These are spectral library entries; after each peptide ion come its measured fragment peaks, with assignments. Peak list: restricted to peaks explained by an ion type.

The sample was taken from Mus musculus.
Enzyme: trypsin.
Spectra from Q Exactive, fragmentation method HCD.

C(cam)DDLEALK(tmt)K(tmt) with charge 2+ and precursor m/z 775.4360
133.043 11 a1
230.170 100 intact tag
276.065 14 b2
376.275 34 y1
391.091 41 b3
459.330 26 y4(2+)
476.180 5 a4
504.175 5 b4
523.852 10 y5(2+)
580.394 40 y6(2+)
637.907 26 y7(2+)
733.532 16 y2
766.431 6 precursor-H2O(2+)
766.921 6 precursor-NH3(2+)
846.617 10 y3
917.653 17 y4
1046.698 13 y5
1174.596 9 b8
Chance of being right: 99%

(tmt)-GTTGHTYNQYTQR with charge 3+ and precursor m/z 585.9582
101.071 4 imm. Q
110.072 100 imm. H
136.076 13 imm. Y
158.092 3 y1-NH3
175.119 16 y1
230.170 6 intact tag
237.123 5 int. TY-CO
243.108 4 int. NQ
265.118 3 int. TY
303.177 3 y2
342.187 19 b5(2+)
383.706 12 b6-H2O(2+)
387.198 4 y3-NH3
388.239 4 b2
392.711 14 b6(2+)
404.226 5 y3
489.287 8 b3
518.315 5 a4
528.298 3 b4-H2O
531.265 3 b8(2+)
546.308 59 b4
567.288 8 y4
655.373 5 a5
678.319 3 y5-NH3
683.366 5 b5
695.347 6 y5
792.362 5 y6-NH3
809.389 16 y6
972.452 15 y7
1073.501 9 y8
Chance of being right: 99%